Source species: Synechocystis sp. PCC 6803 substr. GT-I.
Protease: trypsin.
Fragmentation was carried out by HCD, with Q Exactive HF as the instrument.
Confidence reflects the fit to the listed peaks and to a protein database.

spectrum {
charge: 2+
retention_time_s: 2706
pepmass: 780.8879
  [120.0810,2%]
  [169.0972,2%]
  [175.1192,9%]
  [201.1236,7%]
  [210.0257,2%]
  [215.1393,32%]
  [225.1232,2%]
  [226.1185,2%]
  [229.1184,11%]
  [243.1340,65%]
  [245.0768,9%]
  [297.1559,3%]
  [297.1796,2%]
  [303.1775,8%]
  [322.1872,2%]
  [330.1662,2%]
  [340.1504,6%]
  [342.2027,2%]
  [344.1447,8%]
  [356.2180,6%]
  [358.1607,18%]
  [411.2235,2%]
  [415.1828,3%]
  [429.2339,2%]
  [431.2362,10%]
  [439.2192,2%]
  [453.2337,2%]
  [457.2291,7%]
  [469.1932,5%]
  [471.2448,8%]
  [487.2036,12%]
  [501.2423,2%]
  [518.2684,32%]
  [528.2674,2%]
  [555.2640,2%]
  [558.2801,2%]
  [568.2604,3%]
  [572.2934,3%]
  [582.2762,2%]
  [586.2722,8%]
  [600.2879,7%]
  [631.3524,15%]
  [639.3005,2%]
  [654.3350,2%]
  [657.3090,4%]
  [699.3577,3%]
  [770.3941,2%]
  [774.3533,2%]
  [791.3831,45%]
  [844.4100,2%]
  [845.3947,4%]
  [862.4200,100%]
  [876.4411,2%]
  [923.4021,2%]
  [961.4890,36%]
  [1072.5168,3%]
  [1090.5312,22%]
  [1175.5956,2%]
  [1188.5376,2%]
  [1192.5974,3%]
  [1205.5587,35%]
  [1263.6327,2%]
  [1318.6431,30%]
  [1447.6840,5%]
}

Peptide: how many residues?
Residues: 13.

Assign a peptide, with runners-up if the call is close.
- IELDEVAC[+57.0215]LSQQR, probability 99%

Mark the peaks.
- 862.4200: y7
- 243.1340: b2
- 791.3831: y6
- 961.4890: y8
- 1205.5587: y10
- 518.2684: y4
- 215.1393: a2
- 1318.6431: y11
- 1090.5312: y9
- 358.1607: internal ELD
- 631.3524: y5
- 487.2036: internal ELDE
- 229.1184: internal LD
- 431.2362: y3
- 175.1192: y1
- 245.0768: internal DE
- 344.1447: internal DEV
- 471.2448: b4
- 303.1775: y2
- 600.2879: b5
- 201.1236: internal LS
- 457.2291: internal LDEV
- 356.2180: b3
- 340.1504: internal ELD-H2O
- 1447.6840: y12
- 845.3947: y7-NH3
- 699.3577: b6
- 1072.5168: y9-H2O
- 572.2934: a5
- 415.1828: internal DEVA
- 225.1232: b2-H2O
- 582.2762: b5-H2O
- 501.2423: y4-NH3
- 1188.5376: y10-NH3
- 844.4100: y7-H2O
- 453.2337: b4-H2O
- 774.3533: y6-NH3
- 770.3941: b7